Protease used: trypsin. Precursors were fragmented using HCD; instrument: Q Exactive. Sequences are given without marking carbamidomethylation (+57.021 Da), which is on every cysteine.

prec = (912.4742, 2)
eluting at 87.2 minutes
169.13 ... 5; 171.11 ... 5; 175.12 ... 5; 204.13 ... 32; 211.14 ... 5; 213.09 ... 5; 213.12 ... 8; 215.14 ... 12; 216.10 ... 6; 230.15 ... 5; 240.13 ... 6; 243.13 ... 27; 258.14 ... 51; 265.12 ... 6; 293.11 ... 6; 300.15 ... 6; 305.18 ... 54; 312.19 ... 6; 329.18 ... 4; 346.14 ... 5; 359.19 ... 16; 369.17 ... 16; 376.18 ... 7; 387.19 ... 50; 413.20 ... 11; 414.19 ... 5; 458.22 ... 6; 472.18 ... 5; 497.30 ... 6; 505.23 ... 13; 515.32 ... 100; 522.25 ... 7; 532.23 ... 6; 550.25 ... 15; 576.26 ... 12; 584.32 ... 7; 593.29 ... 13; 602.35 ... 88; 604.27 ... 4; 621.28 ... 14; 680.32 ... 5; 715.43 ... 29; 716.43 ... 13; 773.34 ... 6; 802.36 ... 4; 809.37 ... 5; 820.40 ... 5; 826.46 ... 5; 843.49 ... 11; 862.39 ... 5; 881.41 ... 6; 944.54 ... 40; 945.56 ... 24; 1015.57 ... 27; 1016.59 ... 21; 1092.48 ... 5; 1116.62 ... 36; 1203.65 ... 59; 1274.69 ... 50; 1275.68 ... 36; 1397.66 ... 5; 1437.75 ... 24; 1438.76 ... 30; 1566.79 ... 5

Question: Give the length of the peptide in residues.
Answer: 18 residues in total.

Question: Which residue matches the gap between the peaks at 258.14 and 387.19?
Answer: Taking the difference yields 129.05, in agreement with glutamate (E), residue mass 129.04.

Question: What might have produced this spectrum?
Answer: SGLEYASTATQISPITGK
Chance of being right: 99%
Runners-up: none found

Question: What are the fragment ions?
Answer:
m/z 515.32: y5+
m/z 602.35: y6+
m/z 1203.65: y12+
m/z 305.18: y3+
m/z 258.14: b3+
m/z 387.19: b4+
m/z 1274.69: y13+
m/z 944.54: y9+
m/z 1116.62: y11+
m/z 204.13: y2+
m/z 1438.76: y14+ 13C
m/z 715.43: y7+
m/z 1015.57: y10+
m/z 243.13: LE internal
m/z 1437.75: y14+
m/z 359.19: a4+
m/z 369.17: b4-H2O+
m/z 550.25: b5+
m/z 621.28: b6+
m/z 593.29: a6+
m/z 215.14: IT internal
m/z 843.49: y8+
m/z 522.25: a5+
m/z 312.19: PIT internal
m/z 532.23: b5-H2O+
m/z 293.11: EY internal
m/z 497.30: y5-H2O+
m/z 265.12: EY-CO internal
m/z 300.15: GLE internal
m/z 240.13: b3-H2O+
m/z 1566.79: y15+
m/z 171.11: GL internal
m/z 211.14: PI internal
m/z 1092.48: b11-NH3+
m/z 230.15: a3+
m/z 862.39: b9-H2O+
m/z 826.46: y8-NH3+
m/z 329.18: QIS internal

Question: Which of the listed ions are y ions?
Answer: y2, y3, y5, y6, y7, y8, y9, y10, y11, y12, y13, y14 and y15.

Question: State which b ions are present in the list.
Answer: b3, b4, b5 and b6.

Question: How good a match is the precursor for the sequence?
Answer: The expected m/z is 912.4729, making the error +1.4 ppm.

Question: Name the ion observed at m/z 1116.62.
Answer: Peak at m/z 1116.62, assigned y11+: the last 11 residues (TATQISPITGK), charge 1+.